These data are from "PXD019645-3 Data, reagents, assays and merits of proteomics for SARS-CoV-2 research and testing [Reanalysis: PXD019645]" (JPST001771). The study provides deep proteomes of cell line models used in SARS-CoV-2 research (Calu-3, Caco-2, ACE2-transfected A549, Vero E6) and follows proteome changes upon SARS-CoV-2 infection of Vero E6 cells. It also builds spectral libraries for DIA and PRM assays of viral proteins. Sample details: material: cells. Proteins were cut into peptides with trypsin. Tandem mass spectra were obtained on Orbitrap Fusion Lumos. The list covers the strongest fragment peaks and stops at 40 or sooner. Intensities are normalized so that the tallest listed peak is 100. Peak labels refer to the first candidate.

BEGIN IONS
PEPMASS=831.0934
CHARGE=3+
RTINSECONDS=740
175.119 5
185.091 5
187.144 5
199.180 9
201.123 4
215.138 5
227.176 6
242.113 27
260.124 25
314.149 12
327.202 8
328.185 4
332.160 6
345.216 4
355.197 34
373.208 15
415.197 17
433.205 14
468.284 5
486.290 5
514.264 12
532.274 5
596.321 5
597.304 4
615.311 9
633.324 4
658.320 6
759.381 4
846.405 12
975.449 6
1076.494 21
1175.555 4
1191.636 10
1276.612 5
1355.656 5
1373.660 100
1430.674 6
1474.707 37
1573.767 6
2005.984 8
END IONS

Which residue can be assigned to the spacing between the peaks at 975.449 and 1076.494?
The gap is 101.045, which matches threonine (T), residue mass 101.048.

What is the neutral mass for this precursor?
The calculation (m/z − 1.00728) × 3 returns 2490.258 Da.

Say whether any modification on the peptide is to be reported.
Modifications to report: none.

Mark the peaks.
y(1) +R 175.119
y(6) 658.320
y(7) +T 759.381
y(8) +S 846.405
y(9) +E 975.449
y(10) +T 1076.494
y(11) +V 1175.555
y(12) +T 1276.612
y(13) +P 1373.660
y(14) +T 1474.707
y(15) +V 1573.767
y(19) 2005.984
b(3) +SAT 260.124
b(4) +L 373.208
b(5) +L 486.290
y(8)-NH3++ 415.197
y(13)-H2O 1355.656
b(3)-H2O 242.113
b(4)-H2O 355.197
b(5)-H2O 468.284
internal PS 185.091
internal TL-CO 187.144
internal LL-CO 199.180
internal TV 201.123
internal TL 215.138
internal LL 227.176
internal PSF-H2O 314.149
internal PSF 332.160
internal PSFT 433.205
internal PSFTV 532.274
internal PSFTVT 633.324

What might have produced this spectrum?
SATLLPSFTVTPTVTESTGTTSHR
P(correct): 0.99

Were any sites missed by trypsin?
Count: 0.

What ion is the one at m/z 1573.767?
Identity of m/z 1573.767: y(15) - the last 15 residues (VTPTVTESTGTTSHR), charge 1+.

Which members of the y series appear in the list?
y1, y6, y7, y8, y9, y10, y11, y12, y13, y14, y15 and y19.

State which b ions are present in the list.
b3, b4 and b5.